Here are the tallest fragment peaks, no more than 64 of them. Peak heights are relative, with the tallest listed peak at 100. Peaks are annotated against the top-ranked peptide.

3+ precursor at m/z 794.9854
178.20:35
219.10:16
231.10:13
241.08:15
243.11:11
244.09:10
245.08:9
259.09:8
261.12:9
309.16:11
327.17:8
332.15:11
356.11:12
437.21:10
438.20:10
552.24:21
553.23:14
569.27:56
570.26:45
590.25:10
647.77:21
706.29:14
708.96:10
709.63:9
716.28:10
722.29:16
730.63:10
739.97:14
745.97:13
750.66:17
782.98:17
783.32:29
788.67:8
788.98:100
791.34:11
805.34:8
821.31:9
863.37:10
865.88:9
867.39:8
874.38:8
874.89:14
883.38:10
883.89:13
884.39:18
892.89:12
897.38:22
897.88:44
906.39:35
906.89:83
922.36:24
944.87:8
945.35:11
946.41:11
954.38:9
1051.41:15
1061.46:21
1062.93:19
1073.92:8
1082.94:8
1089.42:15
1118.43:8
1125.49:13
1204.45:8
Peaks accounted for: 219.10 (y2 +AE), 706.29 (y6), 821.31 (y7 +D), 922.36 (y8 +T), 1051.41 (y9 +E), 590.25 (y10²⁺ +K), 647.77 (y11²⁺ +D), 883.38 (y15²⁺), 1062.93 (y18²⁺ +DED), 708.96 (y18³⁺), 259.09 (b2 +EE), 1089.42 (b9), 1204.45 (b10 +D), 1082.94 (b18²⁺), 874.38 (y15-H2O²⁺), 241.08 (b2-H2O), 356.11 (b3-H2O), 722.29 (b12-H2O²⁺), 945.35 (b16-H2O²⁺), 1073.92 (b18-H2O²⁺), 231.10 (a2), 788.98 (precursor-H2O³⁺), 874.89 (y15-H2O²⁺+i), 883.89 (y15²⁺+i), 884.39 (y15²⁺+2i)
Peptide: EEDEDEKVDDKETDDDKEAE, 99%
PTMs: none; Molecular formula: C93H143N23O50; Monoisotopic mass: 2381.9354 Da; Precursor error: -0.4 ppm; Share of listed intensity explained: 37%; Cleavages seen: 9 of 19; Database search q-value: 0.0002; Protein match: Endoplasmin homolog (LOC112291538, A9SVT7); Species: Physcomitrium patens; Measured neutral mass: 2381.934 Da; Residues the ladder does not order: D3-D5, E6-D9, D15-E18, A19-E20

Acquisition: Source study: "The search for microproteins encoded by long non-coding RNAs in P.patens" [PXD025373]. The sample was prepared from Physcomitrium patens. Endogenous peptide extraction as described previously; LC-MS/MS on a Q Exactive HF. Sample details: material: gametophore; extract: endogenous peptides. There was no protease digestion in this experiment. Which instrument and fragmentation? Q Exactive HF and HCD.